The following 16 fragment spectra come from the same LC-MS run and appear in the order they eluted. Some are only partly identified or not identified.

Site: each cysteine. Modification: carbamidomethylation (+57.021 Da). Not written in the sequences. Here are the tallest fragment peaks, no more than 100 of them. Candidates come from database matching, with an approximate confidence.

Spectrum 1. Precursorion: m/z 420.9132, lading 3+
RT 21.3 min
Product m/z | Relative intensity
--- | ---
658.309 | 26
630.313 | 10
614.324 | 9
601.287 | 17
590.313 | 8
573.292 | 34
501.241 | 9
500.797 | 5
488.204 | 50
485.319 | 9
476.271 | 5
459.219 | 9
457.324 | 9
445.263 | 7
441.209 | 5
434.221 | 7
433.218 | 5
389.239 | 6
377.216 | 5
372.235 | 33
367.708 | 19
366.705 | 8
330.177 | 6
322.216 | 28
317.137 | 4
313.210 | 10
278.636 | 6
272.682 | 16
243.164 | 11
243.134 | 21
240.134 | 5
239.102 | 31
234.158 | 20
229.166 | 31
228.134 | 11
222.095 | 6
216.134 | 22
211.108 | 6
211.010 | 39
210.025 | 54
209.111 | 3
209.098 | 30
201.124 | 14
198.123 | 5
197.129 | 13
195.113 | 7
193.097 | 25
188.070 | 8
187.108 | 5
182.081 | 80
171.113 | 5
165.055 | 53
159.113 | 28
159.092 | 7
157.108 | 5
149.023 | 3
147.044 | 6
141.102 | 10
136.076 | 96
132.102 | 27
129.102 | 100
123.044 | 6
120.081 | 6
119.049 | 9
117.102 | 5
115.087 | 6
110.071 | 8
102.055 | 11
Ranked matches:
1) RSKISVNSKEL	90%
Peaks accounted for: 132.102 [y_1], 389.239 [y_3], 476.271 [y_4], 590.313 [y_5], 372.235 [b_3], 485.319 [b_4], 243.164 [b_4 2+], 500.797 [b_9 2+], 243.134 [y_2-H2O], 573.292 [y_5-NH3], 234.158 [b_4-H2O 2+], 457.324 [a_4], 102.055 [immonium E]

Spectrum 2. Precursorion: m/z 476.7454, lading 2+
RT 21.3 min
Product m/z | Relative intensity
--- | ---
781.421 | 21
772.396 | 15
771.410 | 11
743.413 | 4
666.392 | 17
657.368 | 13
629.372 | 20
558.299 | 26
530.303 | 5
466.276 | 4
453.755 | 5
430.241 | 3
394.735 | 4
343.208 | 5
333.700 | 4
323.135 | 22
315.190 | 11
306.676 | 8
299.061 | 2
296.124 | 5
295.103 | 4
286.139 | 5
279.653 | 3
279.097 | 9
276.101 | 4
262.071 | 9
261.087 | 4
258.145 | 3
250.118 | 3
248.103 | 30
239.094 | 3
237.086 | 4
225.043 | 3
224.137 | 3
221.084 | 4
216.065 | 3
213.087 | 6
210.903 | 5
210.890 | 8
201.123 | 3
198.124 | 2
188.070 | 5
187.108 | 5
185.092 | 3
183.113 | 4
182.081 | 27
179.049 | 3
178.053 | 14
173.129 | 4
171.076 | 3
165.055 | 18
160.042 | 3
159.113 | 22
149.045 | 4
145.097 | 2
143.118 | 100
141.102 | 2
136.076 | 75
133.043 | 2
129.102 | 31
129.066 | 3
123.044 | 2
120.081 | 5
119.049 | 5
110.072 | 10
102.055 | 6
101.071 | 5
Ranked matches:
1) SVRSQVNY	95%
Peaks accounted for: 182.081 [y_1], 296.124 [y_2], 187.108 [b_2], 343.208 [b_3], 430.241 [b_4], 558.299 [b_5], 279.653 [b_5 2+], 657.368 [b_6], 771.410 [b_7], 279.097 [y_2-NH3], 159.113 [a_2], 530.303 [a_5], 629.372 [a_6], 743.413 [a_7], 101.071 [immonium Q], 136.076 [immonium Y]

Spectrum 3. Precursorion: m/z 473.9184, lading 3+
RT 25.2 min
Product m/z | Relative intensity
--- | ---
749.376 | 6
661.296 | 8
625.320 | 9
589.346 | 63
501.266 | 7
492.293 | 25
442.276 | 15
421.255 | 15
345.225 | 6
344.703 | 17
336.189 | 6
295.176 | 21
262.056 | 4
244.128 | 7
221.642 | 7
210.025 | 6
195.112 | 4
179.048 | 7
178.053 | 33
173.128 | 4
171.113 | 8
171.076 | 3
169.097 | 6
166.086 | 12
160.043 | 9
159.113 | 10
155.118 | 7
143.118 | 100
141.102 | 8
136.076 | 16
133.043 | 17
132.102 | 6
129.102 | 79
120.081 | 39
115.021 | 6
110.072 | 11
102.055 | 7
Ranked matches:
1) GLKKEDCPAVRF	98%
Peaks accounted for: 166.086 [y_1], 421.255 [y_3], 492.293 [y_4], 589.346 [y_5], 295.176 [y_5 2+], 749.376 [y_6], 625.320 [y_10 2+], 171.113 [b_2], 336.189 [b_6 2+], 141.102 [b_3-H2O 2+], 143.118 [a_2], 169.097 [internal PA], 501.266 [internal KKED], 102.055 [immonium E], 120.081 [immonium F], 133.043 [immonium C(cam)]

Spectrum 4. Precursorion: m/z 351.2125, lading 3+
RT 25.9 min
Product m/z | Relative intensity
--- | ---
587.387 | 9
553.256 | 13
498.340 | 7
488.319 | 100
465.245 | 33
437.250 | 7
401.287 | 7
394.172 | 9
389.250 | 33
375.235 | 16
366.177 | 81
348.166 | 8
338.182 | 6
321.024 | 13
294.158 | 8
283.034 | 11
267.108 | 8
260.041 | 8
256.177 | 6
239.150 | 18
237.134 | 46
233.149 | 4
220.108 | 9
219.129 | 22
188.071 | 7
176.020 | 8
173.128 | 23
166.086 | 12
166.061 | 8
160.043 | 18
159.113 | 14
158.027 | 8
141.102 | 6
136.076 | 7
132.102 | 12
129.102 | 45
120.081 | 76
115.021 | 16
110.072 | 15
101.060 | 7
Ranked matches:
1) VHEVVVRTL	99%
Peaks accounted for: 132.102 [y_1], 233.149 [y_2], 389.250 [y_3], 488.319 [y_4], 587.387 [y_5], 237.134 [b_2], 366.177 [b_3], 465.245 [b_4], 348.166 [b_3-H2O], 338.182 [a_3], 437.250 [a_4], 256.177 [internal VR], 267.108 [internal HE], 110.072 [immonium H]

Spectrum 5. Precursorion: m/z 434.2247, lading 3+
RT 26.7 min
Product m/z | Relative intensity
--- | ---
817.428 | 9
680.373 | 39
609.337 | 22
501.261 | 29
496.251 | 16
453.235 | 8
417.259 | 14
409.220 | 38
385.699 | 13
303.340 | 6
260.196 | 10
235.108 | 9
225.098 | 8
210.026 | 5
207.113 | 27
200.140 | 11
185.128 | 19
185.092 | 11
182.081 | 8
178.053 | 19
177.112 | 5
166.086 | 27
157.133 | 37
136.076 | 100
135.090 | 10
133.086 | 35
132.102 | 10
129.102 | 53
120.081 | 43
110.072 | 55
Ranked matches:
1) LADPSHAISRAY	99%
Peaks accounted for: 182.081 [y_1], 409.220 [y_3], 496.251 [y_4], 609.337 [y_5], 680.373 [y_6], 817.428 [y_7], 501.261 [y_9 2+], 185.128 [b_2], 235.108 [y_2-H2O], 157.133 [a_2], 185.092 [internal PS], 225.098 [internal SH], 110.072 [immonium H], 136.076 [immonium Y]

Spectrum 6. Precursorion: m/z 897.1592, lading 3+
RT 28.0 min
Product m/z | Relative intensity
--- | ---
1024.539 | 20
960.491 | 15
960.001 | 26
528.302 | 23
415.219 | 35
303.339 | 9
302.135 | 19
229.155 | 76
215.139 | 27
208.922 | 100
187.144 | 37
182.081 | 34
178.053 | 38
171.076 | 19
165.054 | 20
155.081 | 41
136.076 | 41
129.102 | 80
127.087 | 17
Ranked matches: unidentified

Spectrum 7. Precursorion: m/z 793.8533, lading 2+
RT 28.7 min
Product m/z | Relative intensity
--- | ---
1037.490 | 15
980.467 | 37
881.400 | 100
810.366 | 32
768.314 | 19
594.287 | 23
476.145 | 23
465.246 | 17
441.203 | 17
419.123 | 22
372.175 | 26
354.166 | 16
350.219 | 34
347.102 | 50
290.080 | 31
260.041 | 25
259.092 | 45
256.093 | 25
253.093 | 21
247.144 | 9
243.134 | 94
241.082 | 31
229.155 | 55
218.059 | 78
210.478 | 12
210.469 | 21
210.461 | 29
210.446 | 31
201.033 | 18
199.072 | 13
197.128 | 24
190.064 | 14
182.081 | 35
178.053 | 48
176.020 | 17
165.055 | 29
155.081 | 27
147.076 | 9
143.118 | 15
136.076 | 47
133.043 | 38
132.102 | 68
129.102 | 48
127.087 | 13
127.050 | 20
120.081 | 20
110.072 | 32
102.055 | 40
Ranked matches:
1) LVHDESEAVGCEEL	99%
Peaks accounted for: 132.102 [y_1], 350.219 [b_3], 465.246 [b_4], 594.287 [b_5], 810.366 [b_7], 881.400 [b_8], 441.203 [b_8 2+], 980.467 [b_9], 1037.490 [b_10], 243.134 [y_2-H2O], 372.175 [y_3-H2O], 347.102 [internal GCE], 419.123 [internal CEE], 476.145 [internal GCEE], 102.055 [immonium E], 110.072 [immonium H], 133.043 [immonium C(cam)]

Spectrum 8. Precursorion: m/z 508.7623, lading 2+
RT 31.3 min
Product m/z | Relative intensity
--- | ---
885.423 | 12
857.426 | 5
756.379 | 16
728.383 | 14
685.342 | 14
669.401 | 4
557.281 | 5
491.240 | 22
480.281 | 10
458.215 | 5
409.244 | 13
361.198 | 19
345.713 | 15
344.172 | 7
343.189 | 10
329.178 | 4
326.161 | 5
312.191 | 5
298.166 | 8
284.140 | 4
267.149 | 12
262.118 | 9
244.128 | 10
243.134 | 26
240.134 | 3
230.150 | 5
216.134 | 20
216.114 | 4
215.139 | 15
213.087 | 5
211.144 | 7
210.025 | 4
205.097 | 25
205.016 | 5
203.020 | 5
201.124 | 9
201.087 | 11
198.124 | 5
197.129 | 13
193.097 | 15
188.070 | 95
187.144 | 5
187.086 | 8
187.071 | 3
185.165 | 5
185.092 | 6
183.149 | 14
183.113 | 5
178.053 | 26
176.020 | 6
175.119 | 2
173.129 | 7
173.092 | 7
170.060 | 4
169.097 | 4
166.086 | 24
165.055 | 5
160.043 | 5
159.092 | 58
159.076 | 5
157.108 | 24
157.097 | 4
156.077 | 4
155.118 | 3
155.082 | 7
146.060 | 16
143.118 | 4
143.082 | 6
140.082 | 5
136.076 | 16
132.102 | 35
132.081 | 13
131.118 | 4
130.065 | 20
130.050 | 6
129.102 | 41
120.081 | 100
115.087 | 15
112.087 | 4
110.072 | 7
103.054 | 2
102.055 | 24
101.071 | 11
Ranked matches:
1) WRDVQAEL	95%
Peaks accounted for: 132.102 [y_1], 343.189 [b_2], 458.215 [b_3], 557.281 [b_4], 685.342 [b_5], 756.379 [b_6], 885.423 [b_7], 243.134 [y_2-H2O], 326.161 [b_2-NH3], 728.383 [a_6], 857.426 [a_7], 101.071 [immonium Q], 102.055 [immonium E], 112.087 [immonium R-NH3], 159.092 [immonium W]

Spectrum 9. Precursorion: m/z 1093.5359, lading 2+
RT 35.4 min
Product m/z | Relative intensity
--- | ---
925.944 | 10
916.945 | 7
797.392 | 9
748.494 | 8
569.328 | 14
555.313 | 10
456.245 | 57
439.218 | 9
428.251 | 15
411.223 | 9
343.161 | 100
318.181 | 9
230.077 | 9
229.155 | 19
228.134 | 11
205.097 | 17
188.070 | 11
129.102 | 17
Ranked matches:
1) INDLIVKSNQHDTDSTSLW	90%
Peaks accounted for: 205.097 [y_1], 318.181 [y_2], 228.134 [b_2], 343.161 [b_3], 456.245 [b_4], 569.328 [b_5], 797.392 [b_14 2+], 439.218 [b_4-NH3], 925.944 [b_17-H2O 2+], 428.251 [a_4], 230.077 [internal ND]

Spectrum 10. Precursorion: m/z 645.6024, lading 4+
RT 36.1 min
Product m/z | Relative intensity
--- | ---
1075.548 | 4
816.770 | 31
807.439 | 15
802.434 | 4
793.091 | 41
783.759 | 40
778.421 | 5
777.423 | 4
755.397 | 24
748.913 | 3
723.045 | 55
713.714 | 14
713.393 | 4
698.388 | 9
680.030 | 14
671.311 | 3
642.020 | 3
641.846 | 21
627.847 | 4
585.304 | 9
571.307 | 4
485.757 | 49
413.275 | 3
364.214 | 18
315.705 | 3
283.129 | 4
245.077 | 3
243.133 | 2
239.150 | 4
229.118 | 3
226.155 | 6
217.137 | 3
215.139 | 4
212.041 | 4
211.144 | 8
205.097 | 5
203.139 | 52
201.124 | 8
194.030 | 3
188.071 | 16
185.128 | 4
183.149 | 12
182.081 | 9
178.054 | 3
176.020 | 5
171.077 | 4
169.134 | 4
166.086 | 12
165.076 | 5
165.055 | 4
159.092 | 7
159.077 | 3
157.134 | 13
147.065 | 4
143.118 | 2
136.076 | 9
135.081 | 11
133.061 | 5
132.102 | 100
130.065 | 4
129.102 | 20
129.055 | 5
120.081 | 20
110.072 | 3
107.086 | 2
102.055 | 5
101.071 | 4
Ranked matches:
1) VRSLRDQDQALITGVNRDEPLAL	98%
Peaks accounted for: 132.102 [y_1], 203.139 [y_2], 413.275 [y_4], 364.214 [b_6 2+], 485.757 [b_8 2+], 585.304 [b_10 2+], 641.846 [b_11 2+], 698.388 [b_12 2+], 748.913 [b_13 2+], 777.423 [b_14 2+], 680.030 [b_18 3+], 723.045 [b_19 3+], 755.397 [b_20 3+], 793.091 [b_21 3+], 816.770 [b_22 3+], 185.128 [y_2-H2O], 239.150 [b_2-NH3], 120.081 [b_2-NH3 2+], 1075.548 [b_19-NH3 2+], 159.077 [internal TG], 183.149 [internal PL-CO], 201.124 [internal SL], 211.144 [internal PL], 215.139 [internal IT], 245.077 [internal DE], 101.071 [immonium Q], 102.055 [immonium E]

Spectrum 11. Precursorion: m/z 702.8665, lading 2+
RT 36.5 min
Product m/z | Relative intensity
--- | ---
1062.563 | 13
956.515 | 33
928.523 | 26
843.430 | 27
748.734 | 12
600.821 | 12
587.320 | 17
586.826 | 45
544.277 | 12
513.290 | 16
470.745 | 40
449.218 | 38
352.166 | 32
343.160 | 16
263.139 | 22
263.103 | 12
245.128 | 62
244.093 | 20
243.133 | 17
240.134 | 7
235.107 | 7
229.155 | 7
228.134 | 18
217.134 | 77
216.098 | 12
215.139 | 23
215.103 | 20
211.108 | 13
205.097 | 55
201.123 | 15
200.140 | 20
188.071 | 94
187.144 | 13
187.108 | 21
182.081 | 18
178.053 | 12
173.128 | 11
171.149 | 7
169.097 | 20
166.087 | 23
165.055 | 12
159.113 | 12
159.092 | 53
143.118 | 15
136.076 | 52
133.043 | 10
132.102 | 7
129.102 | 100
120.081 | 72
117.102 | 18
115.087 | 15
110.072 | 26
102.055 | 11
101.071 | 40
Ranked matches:
1) VDQTKRDLPFW	95%
Peaks accounted for: 205.097 [y_1], 352.166 [y_2], 449.218 [y_3], 1062.563 [y_8], 215.103 [b_2], 343.160 [b_3], 843.430 [b_7], 956.515 [b_8], 600.821 [b_10 2+], 187.108 [a_2], 928.523 [a_8], 101.071 [immonium Q], 120.081 [immonium F], 159.092 [immonium W]

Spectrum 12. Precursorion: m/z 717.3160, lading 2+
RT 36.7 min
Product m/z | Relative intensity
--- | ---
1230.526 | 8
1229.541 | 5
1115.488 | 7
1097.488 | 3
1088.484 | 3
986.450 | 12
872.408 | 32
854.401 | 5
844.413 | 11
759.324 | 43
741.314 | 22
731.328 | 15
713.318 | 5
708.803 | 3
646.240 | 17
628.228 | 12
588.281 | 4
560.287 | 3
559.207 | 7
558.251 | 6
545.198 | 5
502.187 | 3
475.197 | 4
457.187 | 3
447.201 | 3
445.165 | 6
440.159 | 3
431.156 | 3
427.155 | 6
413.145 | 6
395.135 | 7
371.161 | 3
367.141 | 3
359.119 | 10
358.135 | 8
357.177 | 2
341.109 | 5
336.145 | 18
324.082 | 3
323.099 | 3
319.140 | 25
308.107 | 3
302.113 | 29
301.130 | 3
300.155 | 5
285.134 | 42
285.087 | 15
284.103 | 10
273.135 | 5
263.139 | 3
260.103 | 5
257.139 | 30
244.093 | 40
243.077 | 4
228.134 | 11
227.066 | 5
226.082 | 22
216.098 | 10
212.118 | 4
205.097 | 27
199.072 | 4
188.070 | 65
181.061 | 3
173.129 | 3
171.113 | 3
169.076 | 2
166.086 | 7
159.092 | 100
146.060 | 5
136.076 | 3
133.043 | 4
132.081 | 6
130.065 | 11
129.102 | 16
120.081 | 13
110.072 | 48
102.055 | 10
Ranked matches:
1) HFCGGSLINENW	99%
Peaks accounted for: 205.097 [y_1], 319.140 [y_2], 285.134 [b_2], 445.165 [b_3], 502.187 [b_4], 559.207 [b_5], 646.240 [b_6], 759.324 [b_7], 872.408 [b_8], 986.450 [b_9], 1115.488 [b_10], 558.251 [b_10 2+], 1229.541 [b_11], 301.130 [y_2-H2O], 302.113 [y_2-NH3], 431.156 [y_3-NH3], 545.198 [y_4-NH3], 427.155 [b_3-H2O], 628.228 [b_6-H2O], 741.314 [b_7-H2O], 371.161 [b_7-H2O 2+], 854.401 [b_8-H2O], 1097.488 [b_10-H2O], 257.139 [a_2], 731.328 [a_7], 844.413 [a_8], 708.803 [precursor-NH3 2+], 216.098 [internal NE-CO], 226.082 [internal NE-H2O], 228.134 [internal IN], 244.093 [internal NE], 308.107 [internal FC], 357.177 [internal INE], 358.135 [internal NEN], 102.055 [immonium E], 110.072 [immonium H], 120.081 [immonium F], 133.043 [immonium C(cam)], 159.092 [immonium W]

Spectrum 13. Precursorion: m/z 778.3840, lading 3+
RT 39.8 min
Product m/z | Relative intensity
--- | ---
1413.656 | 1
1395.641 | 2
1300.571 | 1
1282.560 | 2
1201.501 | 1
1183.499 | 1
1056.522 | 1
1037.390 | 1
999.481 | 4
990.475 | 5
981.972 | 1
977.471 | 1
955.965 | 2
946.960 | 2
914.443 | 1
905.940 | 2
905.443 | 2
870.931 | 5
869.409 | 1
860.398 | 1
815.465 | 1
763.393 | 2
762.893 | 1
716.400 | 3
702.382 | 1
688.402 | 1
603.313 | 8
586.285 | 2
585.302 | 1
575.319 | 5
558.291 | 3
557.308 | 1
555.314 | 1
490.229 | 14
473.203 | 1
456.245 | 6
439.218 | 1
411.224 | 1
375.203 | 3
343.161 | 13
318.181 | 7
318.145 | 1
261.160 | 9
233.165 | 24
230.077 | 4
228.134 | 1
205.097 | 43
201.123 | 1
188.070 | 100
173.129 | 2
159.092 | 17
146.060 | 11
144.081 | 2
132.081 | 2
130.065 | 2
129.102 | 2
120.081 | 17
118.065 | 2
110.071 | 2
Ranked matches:
1) FINDLIVKSNQHDTDSTSLW	99%
Peaks accounted for: 205.097 [y_1], 318.181 [y_2], 261.160 [b_2], 375.203 [b_3], 490.229 [b_4], 603.313 [b_5], 716.400 [b_6], 815.465 [b_7], 762.893 [b_13 2+], 870.931 [b_15 2+], 914.443 [b_16 2+], 473.203 [b_4-NH3], 585.302 [b_5-H2O], 586.285 [b_5-NH3], 905.443 [b_16-H2O 2+], 905.940 [b_16-NH3 2+], 955.965 [b_17-H2O 2+], 999.481 [b_18-H2O 2+], 1056.522 [b_19-NH3 2+], 233.165 [a_2], 575.319 [a_5], 688.402 [a_6], 173.129 [internal SL-CO], 201.123 [internal SL], 228.134 [internal IN], 230.077 [internal ND], 343.161 [internal IND], 456.245 [internal INDL], 110.071 [immonium H], 120.081 [immonium F], 159.092 [immonium W], 763.393 [b_13 2+ 13C]

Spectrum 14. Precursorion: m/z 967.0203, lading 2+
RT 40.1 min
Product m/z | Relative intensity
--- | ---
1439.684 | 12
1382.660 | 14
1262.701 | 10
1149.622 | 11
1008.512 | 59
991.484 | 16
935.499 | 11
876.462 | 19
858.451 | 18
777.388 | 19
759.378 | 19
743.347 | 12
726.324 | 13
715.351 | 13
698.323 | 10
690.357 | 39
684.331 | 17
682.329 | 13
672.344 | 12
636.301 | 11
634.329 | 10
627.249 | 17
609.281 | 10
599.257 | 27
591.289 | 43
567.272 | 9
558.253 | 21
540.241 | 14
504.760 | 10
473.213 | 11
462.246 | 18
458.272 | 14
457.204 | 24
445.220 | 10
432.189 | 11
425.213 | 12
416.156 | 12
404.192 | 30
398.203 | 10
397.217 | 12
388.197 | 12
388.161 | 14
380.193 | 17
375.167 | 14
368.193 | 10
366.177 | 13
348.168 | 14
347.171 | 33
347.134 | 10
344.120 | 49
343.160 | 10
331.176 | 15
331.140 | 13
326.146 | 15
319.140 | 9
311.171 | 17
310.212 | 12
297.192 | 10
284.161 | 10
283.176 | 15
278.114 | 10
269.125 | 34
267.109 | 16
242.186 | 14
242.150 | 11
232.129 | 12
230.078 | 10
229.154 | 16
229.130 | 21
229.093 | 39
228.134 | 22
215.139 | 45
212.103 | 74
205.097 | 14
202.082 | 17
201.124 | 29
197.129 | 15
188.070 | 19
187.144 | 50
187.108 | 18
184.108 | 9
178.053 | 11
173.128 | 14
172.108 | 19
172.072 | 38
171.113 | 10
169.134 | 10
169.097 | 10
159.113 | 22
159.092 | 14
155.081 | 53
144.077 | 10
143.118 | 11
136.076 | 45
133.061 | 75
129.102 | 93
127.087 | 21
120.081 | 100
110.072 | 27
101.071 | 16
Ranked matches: unidentified

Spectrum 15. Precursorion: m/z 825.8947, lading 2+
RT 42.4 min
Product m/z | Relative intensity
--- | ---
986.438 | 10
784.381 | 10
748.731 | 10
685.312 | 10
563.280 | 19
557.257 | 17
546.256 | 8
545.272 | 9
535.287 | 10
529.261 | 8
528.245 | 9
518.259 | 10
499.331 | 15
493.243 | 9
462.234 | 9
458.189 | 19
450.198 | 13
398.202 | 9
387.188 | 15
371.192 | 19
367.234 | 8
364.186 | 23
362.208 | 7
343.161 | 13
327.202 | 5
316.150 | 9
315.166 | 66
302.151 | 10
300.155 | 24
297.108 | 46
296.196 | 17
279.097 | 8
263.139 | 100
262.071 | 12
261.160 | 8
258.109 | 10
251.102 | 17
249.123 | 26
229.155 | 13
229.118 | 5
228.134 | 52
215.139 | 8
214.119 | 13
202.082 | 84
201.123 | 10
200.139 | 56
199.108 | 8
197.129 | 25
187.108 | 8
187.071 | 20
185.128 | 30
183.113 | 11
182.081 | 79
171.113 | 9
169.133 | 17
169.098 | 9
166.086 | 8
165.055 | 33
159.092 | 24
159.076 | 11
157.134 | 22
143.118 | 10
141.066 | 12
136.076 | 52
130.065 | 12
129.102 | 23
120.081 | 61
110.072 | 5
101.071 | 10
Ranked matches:
1) NLDDVQVSDIALADY	99%
Peaks accounted for: 182.081 [y_1], 297.108 [y_2], 228.134 [b_2], 343.161 [b_3], 458.189 [b_4], 557.257 [b_5], 685.312 [b_6], 784.381 [b_7], 986.438 [b_9], 279.097 [y_2-H2O], 200.139 [a_2], 315.166 [a_3], 529.261 [a_5], 300.155 [internal DIA], 316.150 [internal SDI], 327.202 [internal VQV], 371.192 [internal ALAD], 387.188 [internal SDIA], 101.071 [immonium Q], 136.076 [immonium Y]

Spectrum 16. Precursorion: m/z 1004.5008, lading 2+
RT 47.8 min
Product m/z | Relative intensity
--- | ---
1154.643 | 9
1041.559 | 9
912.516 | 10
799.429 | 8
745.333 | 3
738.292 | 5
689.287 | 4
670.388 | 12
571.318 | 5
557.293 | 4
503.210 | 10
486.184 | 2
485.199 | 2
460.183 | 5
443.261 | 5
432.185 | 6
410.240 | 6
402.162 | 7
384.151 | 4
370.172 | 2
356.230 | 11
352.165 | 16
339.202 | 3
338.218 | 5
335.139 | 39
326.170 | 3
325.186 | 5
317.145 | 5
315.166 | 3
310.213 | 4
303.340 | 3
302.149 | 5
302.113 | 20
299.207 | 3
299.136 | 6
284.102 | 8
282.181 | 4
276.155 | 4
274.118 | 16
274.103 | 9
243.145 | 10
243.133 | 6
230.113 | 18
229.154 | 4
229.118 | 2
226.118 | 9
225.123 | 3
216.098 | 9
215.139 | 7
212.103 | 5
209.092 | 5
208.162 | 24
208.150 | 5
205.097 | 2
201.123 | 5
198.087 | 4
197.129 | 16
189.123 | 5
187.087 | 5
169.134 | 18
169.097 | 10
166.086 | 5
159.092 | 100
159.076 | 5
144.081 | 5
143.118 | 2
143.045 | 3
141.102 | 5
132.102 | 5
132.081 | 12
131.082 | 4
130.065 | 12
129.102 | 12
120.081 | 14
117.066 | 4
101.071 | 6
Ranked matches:
1) NKLSQVEIEITQSADWF	99%
Peaks accounted for: 166.086 [y_1], 352.165 [y_2], 243.145 [b_2], 356.230 [b_3], 443.261 [b_4], 571.318 [b_5], 670.388 [b_6], 799.429 [b_7], 912.516 [b_8], 1041.559 [b_9], 1154.643 [b_10], 226.118 [b_2-NH3], 338.218 [b_3-H2O], 339.202 [b_3-NH3], 274.103 [internal SAD], 299.136 [internal TQS-H2O], 315.166 [internal SQV], 317.145 [internal TQS], 402.162 [internal QSAD], 460.183 [internal SADW], 101.071 [immonium Q], 120.081 [immonium F], 159.092 [immonium W]

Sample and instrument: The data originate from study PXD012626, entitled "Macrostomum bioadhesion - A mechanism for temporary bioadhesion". The specimen is from Macrostomum lignano. Conditions of this sample: strain: DV1; material: adhesive footprints. The protein sample was treated with chymotrypsin for digestion. Instrument = Q Exactive; fragmentation = HCD.